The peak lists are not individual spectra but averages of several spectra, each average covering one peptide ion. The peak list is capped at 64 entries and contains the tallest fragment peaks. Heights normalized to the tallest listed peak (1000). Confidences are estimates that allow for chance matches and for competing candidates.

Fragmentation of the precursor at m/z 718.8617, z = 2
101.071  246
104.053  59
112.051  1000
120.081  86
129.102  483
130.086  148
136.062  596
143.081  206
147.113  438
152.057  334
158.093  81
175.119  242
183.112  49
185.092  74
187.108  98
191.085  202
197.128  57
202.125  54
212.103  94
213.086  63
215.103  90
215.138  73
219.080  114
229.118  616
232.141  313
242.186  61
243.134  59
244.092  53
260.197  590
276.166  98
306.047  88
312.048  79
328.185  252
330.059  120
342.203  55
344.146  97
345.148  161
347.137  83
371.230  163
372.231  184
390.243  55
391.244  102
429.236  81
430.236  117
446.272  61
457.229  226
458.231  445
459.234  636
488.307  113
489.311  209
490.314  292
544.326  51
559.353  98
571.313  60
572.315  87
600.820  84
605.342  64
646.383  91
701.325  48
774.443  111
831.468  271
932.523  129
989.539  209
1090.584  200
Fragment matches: 175.119 y1; 276.166 y2; 446.272 y4; 559.353 y5; 646.383 y6; 774.443 y8; 831.468 y9; 932.523 y10; 989.539 y11; 1090.584 y12; 219.080 b2; 347.137 b3; 158.093 y1-NH3; 600.820 y13-H2O++; 191.085 a2; 371.230 int. SLAV; 101.071 imm Q; 104.053 imm M
Assignment: SMQTGTGGASLAVTR
Reliability: firm, 99%
Modified residues: none | Molecular formula: C57H101N19O22S | Monoisotopic mass: 1435.7089 Da | Protein: Citrate lyase alpha chain (citF, P75726)

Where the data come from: This one is from Escherichia coli. MS/MS fragmentation: HCD.